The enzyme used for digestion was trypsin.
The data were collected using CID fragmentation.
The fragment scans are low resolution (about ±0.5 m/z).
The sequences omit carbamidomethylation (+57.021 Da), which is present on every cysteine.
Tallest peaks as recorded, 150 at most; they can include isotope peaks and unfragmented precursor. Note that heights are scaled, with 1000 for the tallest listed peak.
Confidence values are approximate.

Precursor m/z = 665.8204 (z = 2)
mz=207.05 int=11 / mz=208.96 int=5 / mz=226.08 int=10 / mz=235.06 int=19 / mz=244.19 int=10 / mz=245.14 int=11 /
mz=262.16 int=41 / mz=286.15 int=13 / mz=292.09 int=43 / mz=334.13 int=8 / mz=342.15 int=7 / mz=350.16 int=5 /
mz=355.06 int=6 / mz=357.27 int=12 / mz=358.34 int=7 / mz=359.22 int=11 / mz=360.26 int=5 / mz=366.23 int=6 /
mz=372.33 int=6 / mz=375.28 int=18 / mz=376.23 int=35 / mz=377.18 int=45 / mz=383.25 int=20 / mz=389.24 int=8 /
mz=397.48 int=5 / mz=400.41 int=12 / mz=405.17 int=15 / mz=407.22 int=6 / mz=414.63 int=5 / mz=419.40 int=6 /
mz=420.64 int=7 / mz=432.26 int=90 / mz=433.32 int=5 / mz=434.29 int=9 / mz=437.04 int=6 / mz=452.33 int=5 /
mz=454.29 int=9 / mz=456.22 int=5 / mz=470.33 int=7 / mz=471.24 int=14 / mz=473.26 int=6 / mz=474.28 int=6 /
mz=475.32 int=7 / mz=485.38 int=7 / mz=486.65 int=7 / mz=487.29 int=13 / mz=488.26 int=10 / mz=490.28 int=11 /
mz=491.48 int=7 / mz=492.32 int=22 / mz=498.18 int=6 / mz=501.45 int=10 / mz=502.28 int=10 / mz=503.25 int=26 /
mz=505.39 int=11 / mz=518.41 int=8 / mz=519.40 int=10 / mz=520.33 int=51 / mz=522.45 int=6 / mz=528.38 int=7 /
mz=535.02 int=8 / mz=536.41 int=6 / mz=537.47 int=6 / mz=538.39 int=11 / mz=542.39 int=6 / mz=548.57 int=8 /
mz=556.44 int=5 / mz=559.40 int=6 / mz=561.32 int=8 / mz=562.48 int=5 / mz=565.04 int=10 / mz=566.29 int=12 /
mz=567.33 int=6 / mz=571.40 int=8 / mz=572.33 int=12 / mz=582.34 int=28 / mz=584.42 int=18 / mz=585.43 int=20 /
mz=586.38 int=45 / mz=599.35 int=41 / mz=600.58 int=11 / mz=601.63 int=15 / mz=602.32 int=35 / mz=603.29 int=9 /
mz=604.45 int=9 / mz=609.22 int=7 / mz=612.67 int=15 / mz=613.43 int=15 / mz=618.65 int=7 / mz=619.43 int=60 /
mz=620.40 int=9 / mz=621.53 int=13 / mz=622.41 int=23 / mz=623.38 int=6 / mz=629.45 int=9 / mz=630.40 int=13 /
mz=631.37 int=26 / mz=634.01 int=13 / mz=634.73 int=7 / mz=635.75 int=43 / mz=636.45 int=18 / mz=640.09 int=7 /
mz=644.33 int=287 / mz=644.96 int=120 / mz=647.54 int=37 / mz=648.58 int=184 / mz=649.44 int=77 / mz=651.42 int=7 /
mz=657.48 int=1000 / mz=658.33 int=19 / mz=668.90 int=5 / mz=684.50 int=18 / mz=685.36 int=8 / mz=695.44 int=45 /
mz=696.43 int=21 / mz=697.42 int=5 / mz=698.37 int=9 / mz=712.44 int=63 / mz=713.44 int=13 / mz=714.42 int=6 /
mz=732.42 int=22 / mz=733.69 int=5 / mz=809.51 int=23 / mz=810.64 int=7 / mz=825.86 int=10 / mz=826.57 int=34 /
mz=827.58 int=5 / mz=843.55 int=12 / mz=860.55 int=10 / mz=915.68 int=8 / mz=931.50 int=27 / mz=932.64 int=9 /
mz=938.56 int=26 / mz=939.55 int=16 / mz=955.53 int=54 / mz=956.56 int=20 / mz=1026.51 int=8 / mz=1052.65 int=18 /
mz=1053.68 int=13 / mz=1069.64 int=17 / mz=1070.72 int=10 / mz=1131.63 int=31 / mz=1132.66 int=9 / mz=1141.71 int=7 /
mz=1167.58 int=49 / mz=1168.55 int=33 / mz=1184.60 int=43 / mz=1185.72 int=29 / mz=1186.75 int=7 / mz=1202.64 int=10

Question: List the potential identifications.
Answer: [Carbamyl]-RAEAQINENDK
Certainty: 85%
Close rivals: none found

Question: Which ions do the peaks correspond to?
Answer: 262.16 (y2 +DK), 376.23 (y3 +N), 619.43 (y5 +NE), 732.42 (y6 +I), 931.50 (y8 +AQ), 1131.63 (y10 +AE), 599.35 (b5), 712.44 (b6 +I), 826.57 (b7 +N), 955.53 (b8 +E), 1184.60 (b10 +ND), 602.32 (y5-NH3), 582.34 (b5-NH3), 695.44 (b6-NH3), 809.51 (b7-NH3), 938.56 (b8-NH3), 1167.58 (b10-NH3), 603.29 (y5-NH3 isotope), 620.40 (y5 isotope), 696.43 (b6-NH3 isotope), 713.44 (b6 isotope), 810.64 (b7-NH3 isotope), 827.58 (b7 isotope), 932.64 (y8 isotope), 939.55 (b8-NH3 isotope), 956.56 (b8 isotope), 1132.66 (y10 isotope), 1168.55 (b10-NH3 isotope), 1185.72 (b10 isotope)

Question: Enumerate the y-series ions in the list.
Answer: y2, y3, y5, y6, y8 and y10.

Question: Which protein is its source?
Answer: Uncharacterized protein YmcA (ymcA, O31779), residues 31 to 41.

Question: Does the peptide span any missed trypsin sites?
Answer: Total missed: 1 (after R1).